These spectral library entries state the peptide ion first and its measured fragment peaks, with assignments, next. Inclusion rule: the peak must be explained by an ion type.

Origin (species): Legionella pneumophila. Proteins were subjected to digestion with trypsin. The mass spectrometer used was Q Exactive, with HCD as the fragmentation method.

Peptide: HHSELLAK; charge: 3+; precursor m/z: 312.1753
101.108 4 imm(K)
102.056 28 imm(E)
110.072 57 imm(H)
129.103 100 y1-H2O
130.087 59 y1-NH3
138.066 13 b2^2+
147.113 77 y1
157.134 9 internal LA-CO
172.577 6 b3-H2O^2+
185.129 6 internal LA
189.087 6 internal SE-CO
199.072 6 internal SE-H2O
199.181 12 internal LL-CO
200.140 13 y2-H2O
201.124 8 y2-NH3
217.082 9 internal SE
218.150 76 y2
225.099 6 internal HS
227.176 7 internal LL
237.099 8 b4-H2O^2+
246.104 11 b4^2+
247.131 9 a2
275.126 75 b2
302.646 6 b5^2+
331.234 38 y3
344.147 12 b3-H2O
354.141 6 internal HSE
362.157 14 b3
444.319 18 y4
473.190 13 b4-H2O
491.201 45 b4
555.352 5 y5-H2O
576.289 8 a5
586.275 13 b5-H2O
604.285 39 b5
Confidence in the match: 99%

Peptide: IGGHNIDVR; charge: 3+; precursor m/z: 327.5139
110.072 39 imm(H)
143.118 2 a2
158.092 3 y1-NH3
175.119 16 y1
252.109 21 internal GGH
257.160 4 y2-NH3
274.187 100 y2
366.152 10 internal GGHN
377.203 7 y6^2+
389.214 8 y3
425.712 2 y8-NH3^2+
434.226 8 y8^2+
451.241 2 a5
462.209 1 b5-NH3
479.236 4 b5
480.220 9 internal HNID
502.298 6 y4
599.315 4 y5-NH3
616.341 27 y5
Confidence in the match: 99%

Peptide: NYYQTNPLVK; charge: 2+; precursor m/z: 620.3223
101.071 3 imm(Q)
129.102 7 y1-H2O
130.086 6 y1-NH3
136.076 59 imm(Y)
147.113 12 y1
183.149 3 internal PL-CO
185.165 3 internal LV-CO
211.144 6 internal PL
212.102 2 internal NP
213.160 3 internal LV
246.181 7 y2
250.118 100 a2
261.087 3 b2-NH3
278.113 22 b2
292.129 5 internal YQ
310.212 4 internal PLV
325.187 3 internal NPL
423.166 2 b3-H2O
424.150 2 b3-NH3
426.234 4 internal TNPL
441.177 14 b3
456.318 27 y4
570.361 9 y5
671.409 25 y6
781.457 5 y7-H2O
782.439 12 y7-NH3
784.323 2 b6
799.467 22 y7
944.519 3 y8-H2O
945.506 2 y8-NH3
962.530 48 y8
Confidence in the match: 99%

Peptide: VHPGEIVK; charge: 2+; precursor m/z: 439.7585
110.072 24 imm(H)
129.102 8 y1-H2O
130.086 6 y1-NH3
147.113 10 y1
209.140 24 a2
237.134 83 b2
246.181 5 y2
284.124 21 internal PGE
300.155 2 internal GEI
321.694 2 y6^2+
359.265 5 y3
390.224 10 y7^2+
397.208 29 internal PGEI
496.276 16 internal PGEIV
545.329 4 y5
624.371 3 y6-H2O
633.335 4 b6
642.382 100 y6
Confidence in the match: 99%